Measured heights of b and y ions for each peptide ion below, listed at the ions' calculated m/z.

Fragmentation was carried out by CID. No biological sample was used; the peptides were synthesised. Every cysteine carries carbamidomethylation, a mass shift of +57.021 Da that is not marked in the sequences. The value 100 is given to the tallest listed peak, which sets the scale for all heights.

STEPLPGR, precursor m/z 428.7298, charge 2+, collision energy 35
539.330|100.0 (y(5)); 318.130|24.0 (b(3))
334.690|24.0 (y(6)^2); 329.193|22.0 (y(3))
668.373|14.0 (y(6)); 175.119|8.0 (y(1))
189.087|8.0 (b(2)); 528.266|6.0 (b(5))
682.341|5.0 (b(7)); 270.169|4.0 (y(5)^2)
232.140|2.0 (y(2)); 385.214|2.0 (y(7)^2)
442.277|2.0 (y(4)); 625.319|1.0 (b(6))

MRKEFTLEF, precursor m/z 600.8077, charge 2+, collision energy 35
518.268|100.0 (b(8)^2); 509.261|64.5 (y(4))
906.487|48.9 (b(7)); 453.747|23.3 (b(7)^2)
545.286|18.9 (b(4)); 692.355|15.6 (b(5))
793.403|15.6 (b(6)); 1035.529|13.3 (b(8))
408.213|11.1 (y(3)); 288.149|8.9 (b(2))
295.129|8.9 (y(2)); 416.244|7.8 (b(3))
535.287|6.7 (y(8)^2); 397.205|4.4 (b(6)^2)
656.329|4.4 (y(5)); 913.467|3.3 (y(7))
346.681|2.2 (b(5)^2); 457.237|2.2 (y(7)^2)
785.372|2.2 (y(6))

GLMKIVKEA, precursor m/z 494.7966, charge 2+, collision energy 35
450.273|100.0 (b(8)^2); 642.401|24.0 (b(6))
409.744|20.0 (y(7)^2); 770.496|14.0 (b(7))
543.332|11.0 (b(5)); 559.345|11.0 (y(5))
215.628|10.0 (b(4)^2); 687.440|10.0 (y(6))
347.193|8.0 (y(3)); 466.286|8.0 (y(8)^2)
446.261|7.0 (y(4)); 818.480|7.0 (y(7))
430.248|5.0 (b(4)); 171.113|3.0 (b(2))
219.098|3.0 (y(2)); 302.153|2.0 (b(3))
344.224|2.0 (y(6)^2); 899.538|2.0 (b(8))

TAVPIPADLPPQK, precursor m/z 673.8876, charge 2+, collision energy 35
538.311|100.0 (y(10)^2); 1075.615|63.0 (y(10))
865.478|38.0 (y(8)); 587.845|26.0 (y(11)^2)
433.243|13.0 (y(8)^2); 469.277|11.0 (y(4))
482.297|10.0 (b(5)); 272.160|9.0 (b(3))
878.498|9.0 (b(9)); 582.361|5.0 (y(5))
650.387|2.0 (b(7)); 765.414|2.0 (b(8))
975.551|2.0 (b(10)); 978.562|1.0 (y(9))

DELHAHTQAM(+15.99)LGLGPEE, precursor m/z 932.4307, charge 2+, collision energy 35
1433.684|100.0 (b(13)); 858.904|72.0 (b(16)^2)
1263.579|63.0 (b(11)); 431.177|59.0 (y(4))
1490.706|41.0 (b(14)); 601.283|35.0 (y(6))
1150.495|34.0 (b(10)); 874.917|33.0 (y(16)^2)
374.156|32.0 (y(3)); 714.367|31.0 (y(7))
660.804|26.0 (b(12)^2); 1320.600|23.0 (b(12))
1003.459|21.0 (b(9)); 717.346|20.0 (b(13)^2)
703.316|16.0 (b(6)); 861.402|16.0 (y(8))
1369.642|14.0 (y(13)); 544.261|12.0 (y(5))
745.856|12.0 (b(14)^2); 810.396|12.0 (y(15)^2)
1161.546|10.0 (y(11)); 794.383|9.0 (b(15)^2)
804.363|8.0 (b(7)); 566.257|7.0 (b(5))
753.854|7.0 (y(14)^2); 575.751|5.0 (b(10)^2)
685.324|5.0 (y(13)^2); 649.806|4.0 (y(12)^2)
1060.498|4.0 (y(10)); 1298.604|4.0 (y(12))
358.161|3.0 (b(3)); 495.220|3.0 (b(4))
502.233|3.0 (b(9)^2); 632.293|3.0 (b(11)^2)
1506.701|2.0 (y(14)); 1619.785|2.0 (y(15))
1587.758|1.0 (b(15))

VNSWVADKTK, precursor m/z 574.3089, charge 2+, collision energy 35
934.499|100.0 (y(8)); 524.775|97.0 (y(9)^2)
661.388|91.0 (y(6)); 562.320|83.0 (y(5))
467.753|64.0 (y(8)^2); 847.467|57.0 (y(7))
376.255|49.0 (y(3)); 214.119|27.0 (b(2))
772.362|26.0 (b(7)); 491.282|22.0 (y(4))
301.151|18.0 (b(3)); 1001.505|17.0 (b(9))
487.230|16.0 (b(4)); 248.160|14.0 (y(2))
424.237|9.0 (y(7)^2); 586.298|8.0 (b(5))
900.457|6.0 (b(8)); 1048.542|6.0 (y(9))
450.732|3.0 (b(8)^2); 657.336|3.0 (b(6))
501.256|1.0 (b(9)^2)

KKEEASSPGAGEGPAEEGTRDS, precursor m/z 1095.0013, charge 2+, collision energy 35
1042.516|100.0 (b(11)); 1429.619|65.0 (y(15))
1018.444|38.0 (y(10)); 1030.954|32.0 (y(21)^2)
760.384|22.0 (b(7)); 1171.559|21.0 (b(12))
985.495|17.0 (b(10)); 1204.508|17.0 (y(12))
1516.651|15.0 (y(16)); 1603.683|13.0 (y(17))
535.247|11.0 (y(5)); 664.290|11.0 (y(6))
961.422|9.0 (y(9)); 1674.720|9.0 (y(18))
1525.713|8.0 (b(16)); 1332.566|7.0 (y(14))
1654.755|7.0 (b(17)); 673.352|6.0 (b(6))
586.320|5.0 (b(5)); 793.332|5.0 (y(7))
984.966|5.0 (b(20)^2); 1228.580|5.0 (b(13))
1275.545|5.0 (y(13)); 1803.763|5.0 (y(19))
966.906|4.0 (y(20)^2); 1147.486|4.0 (y(11))
1932.805|4.0 (y(20)); 515.282|3.0 (b(4))
914.458|3.0 (b(9)); 1325.633|3.0 (b(14))
1396.670|3.0 (b(15)); 715.313|2.0 (y(15)^2)
857.436|2.0 (b(8)); 638.276|1.0 (y(13)^2)
864.369|1.0 (y(8))

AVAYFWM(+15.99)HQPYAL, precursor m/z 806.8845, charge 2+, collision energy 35
741.337|100.0 (b(12)^2); 705.819|63.0 (b(11)^2)
1150.514|22.0 (b(9)); 624.287|12.0 (b(10)^2)
686.313|11.0 (y(10)^2); 721.832|11.0 (y(11)^2)
728.373|10.0 (y(6)); 1061.487|10.0 (y(8))
463.255|9.0 (y(4)); 1208.556|8.0 (y(9))
575.761|7.0 (b(9)^2); 885.396|7.0 (b(7))
552.282|4.0 (b(5)); 738.361|4.0 (b(6))
875.408|4.0 (y(7)); 405.213|2.0 (b(4))
1022.455|2.0 (b(8)); 1371.619|2.0 (y(10))
1410.630|2.0 (b(11)); 771.366|1.0 (y(12)^2)

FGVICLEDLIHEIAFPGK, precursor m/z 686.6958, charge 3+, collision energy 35
821.419|100.0 (y(14)^2); 877.961|92.0 (y(15)^2)
879.450|27.0 (b(15)^2); 741.404|26.0 (y(13)^2)
956.006|21.0 (y(17)^2); 927.495|16.0 (y(16)^2)
304.166|12.0 (b(3)); 620.340|12.0 (y(11)^2)
301.187|8.0 (y(3)); 562.827|7.0 (y(10)^2)
649.334|6.0 (b(11)^2); 417.250|5.0 (b(4))
449.743|5.0 (y(8)^2); 519.293|5.0 (y(5))
761.419|5.0 (y(7)); 898.478|5.0 (y(8))
448.255|4.0 (y(4)); 577.280|4.0 (b(5))
632.377|4.0 (y(6)); 713.855|4.0 (b(12)^2)
805.916|4.0 (b(14)^2); 205.097|3.0 (b(2))
1160.602|3.0 (b(10)); 260.150|2.0 (y(5)^2)
770.397|2.0 (b(13)^2); 819.407|2.0 (b(7))
934.434|2.0 (b(8)); 381.213|1.0 (y(7)^2)
506.285|1.0 (y(9)^2); 1011.562|1.0 (y(9))
1047.518|1.0 (b(9)); 1124.646|1.0 (y(10))

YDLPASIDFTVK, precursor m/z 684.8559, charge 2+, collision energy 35
977.530|100.0 (y(9)); 545.811|45.0 (y(10)^2)
489.234|37.0 (b(4)); 392.182|18.0 (b(3))
279.098|14.0 (b(2)); 809.440|13.0 (y(7))
880.477|12.0 (y(8)); 609.324|11.0 (y(5))
1090.614|10.0 (y(10)); 722.408|8.0 (y(6))
494.297|4.0 (y(4)); 560.271|4.0 (b(5))
647.304|3.0 (b(6)); 760.388|3.0 (b(7))
347.229|2.0 (y(3)); 875.415|2.0 (b(8))
1205.641|2.0 (y(11)); 1222.599|2.0 (b(11))

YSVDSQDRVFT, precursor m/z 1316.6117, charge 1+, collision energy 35
852.421|100.0 (y(7)); 522.303|20.0 (y(4))
1197.553|15.0 (b(10)); 951.417|9.0 (b(8))
967.448|3.0 (y(8)); 1050.485|3.0 (b(9))
1066.516|2.0 (y(9)); 1153.548|2.0 (y(10))
637.330|1.0 (y(5))